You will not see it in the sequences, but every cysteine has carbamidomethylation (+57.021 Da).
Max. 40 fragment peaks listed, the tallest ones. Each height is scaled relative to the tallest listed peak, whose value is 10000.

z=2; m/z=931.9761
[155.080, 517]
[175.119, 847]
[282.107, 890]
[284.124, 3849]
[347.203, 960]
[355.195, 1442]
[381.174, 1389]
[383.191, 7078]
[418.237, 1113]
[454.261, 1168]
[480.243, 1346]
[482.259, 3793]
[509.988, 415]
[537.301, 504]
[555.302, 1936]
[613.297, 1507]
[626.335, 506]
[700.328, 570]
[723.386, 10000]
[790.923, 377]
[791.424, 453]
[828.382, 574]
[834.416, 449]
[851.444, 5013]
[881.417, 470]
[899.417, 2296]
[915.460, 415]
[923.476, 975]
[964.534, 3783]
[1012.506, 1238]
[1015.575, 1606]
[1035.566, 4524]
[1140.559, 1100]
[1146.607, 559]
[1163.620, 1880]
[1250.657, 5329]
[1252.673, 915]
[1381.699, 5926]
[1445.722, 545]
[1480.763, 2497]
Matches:
1) PGEVVMSQAIQPAHATAR [99%]
Modifications: none; Monoisotopic mass: 1861.9469 Da; Matched intensity: 90%; Source protein: Acetyl-coenzyme A thioesterase (ACOT12, Q8WYK0); Taxon: Homo sapiens; Neutral mass: 1861.938 Da; Stretches of unproven order: P1-G2, T16-A17
Annotation: 155.080: b2; 175.119: y1; 284.124: b3; 347.203: y3; 355.195: a4; 383.191: b4; 418.237: y4; 454.261: a5; 482.259: b5; 555.302: y5; 613.297: b6; 626.335: y6; 700.328: b7; 723.386: y7; 828.382: b8; 834.416: y8-NH3; 851.444: y8; 881.417: b9-H2O; 899.417: b9; 923.476: precursor-NH3(2+); 964.534: y9; 1012.506: b10; 1035.566: y10; 1140.559: b11; 1146.607: y11-NH3; 1163.620: y11; 1250.657: y12; 1381.699: y13; 1445.722: b14; 1480.763: y14

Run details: The specimen is from Homo sapiens. Fragmented using HCD.